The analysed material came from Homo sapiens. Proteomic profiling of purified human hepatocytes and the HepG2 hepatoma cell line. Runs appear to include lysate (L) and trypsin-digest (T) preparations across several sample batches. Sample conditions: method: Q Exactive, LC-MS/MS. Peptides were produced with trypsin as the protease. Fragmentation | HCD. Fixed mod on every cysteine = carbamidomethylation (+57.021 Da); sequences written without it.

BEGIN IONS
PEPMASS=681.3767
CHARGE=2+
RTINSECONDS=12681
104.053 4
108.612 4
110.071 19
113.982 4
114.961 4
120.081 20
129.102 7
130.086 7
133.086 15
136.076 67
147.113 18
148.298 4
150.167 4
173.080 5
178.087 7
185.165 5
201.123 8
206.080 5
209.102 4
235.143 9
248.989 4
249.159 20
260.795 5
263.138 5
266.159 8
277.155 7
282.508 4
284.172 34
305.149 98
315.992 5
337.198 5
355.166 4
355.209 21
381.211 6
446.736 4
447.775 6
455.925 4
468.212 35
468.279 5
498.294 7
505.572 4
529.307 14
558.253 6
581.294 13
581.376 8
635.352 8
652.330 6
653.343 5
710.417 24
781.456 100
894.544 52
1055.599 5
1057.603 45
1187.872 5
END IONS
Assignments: 147.113 [y1+]; 284.172 [y2+]; 355.209 [y3+]; 581.376 [y5+]; 710.417 [y6+]; 781.456 [y7+]; 894.544 [y8+]; 447.775 [y8++]; 1057.603 [y9+]; 529.307 [y9++]; 206.080 [b1+]; 305.149 [b2+]; 468.212 [b3+]; 581.294 [b4+]; 652.330 [b5+]; 129.102 [y1-H2O+]; 130.086 [y1-NH3+]; 266.159 [y2-H2O+]; 337.198 [y3-H2O+]; 178.087 [a1+]; 277.155 [a2+]; 209.102 [internal-AH]; 235.143 [internal-VY-CO]; 263.138 [internal-VY]; 110.071 [Imm-H]; 136.076 [Imm-Y]
Interpretation: [Acetyl]-YVYIAELLAHK
Confidence: almost certain, 99%
PTMs: acetylation on the N-terminus
Monoisotopic mass: 1360.7391 Da
Explained intensity: 78%
Taxon: Homo sapiens
Neutral mass: 1360.739 Da
Order not fixed by the main ion series: none